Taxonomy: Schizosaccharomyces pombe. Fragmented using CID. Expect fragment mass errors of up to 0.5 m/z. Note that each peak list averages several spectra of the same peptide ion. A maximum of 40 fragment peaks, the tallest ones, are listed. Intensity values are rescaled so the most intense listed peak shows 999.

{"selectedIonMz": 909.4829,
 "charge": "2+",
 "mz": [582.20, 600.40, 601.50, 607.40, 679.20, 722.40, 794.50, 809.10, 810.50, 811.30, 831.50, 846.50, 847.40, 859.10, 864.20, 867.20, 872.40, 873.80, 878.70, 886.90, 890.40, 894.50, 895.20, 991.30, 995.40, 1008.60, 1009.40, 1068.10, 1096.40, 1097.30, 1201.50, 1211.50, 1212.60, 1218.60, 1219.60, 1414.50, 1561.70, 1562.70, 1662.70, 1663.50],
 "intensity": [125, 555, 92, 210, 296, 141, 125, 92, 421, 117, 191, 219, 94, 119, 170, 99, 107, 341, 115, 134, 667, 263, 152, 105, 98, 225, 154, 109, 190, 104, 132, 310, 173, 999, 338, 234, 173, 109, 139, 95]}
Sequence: KFFAIDTANPIPVFTH
Match confidence: 0.99
Could also be: none close
PTMs: none; Calculated mass: 1816.9512 Da; Cleavages seen: 8 of 15
Marked peaks:
1218.60,b11
600.40,y5
810.50,y7
1219.60,b11 isotope
1211.50,y11
894.50,b8
1008.60,b9
607.40,b5
1096.40,y10
1561.70,b14
1212.60,y11 isotope
1009.40,b9 isotope
722.40,b6
1662.70,b15
1201.50,b11-NH3
582.20,y5-H2O
1562.70,b14 isotope
1097.30,y10 isotope
995.40,y9
1663.50,b15 isotope
601.50,y5 isotope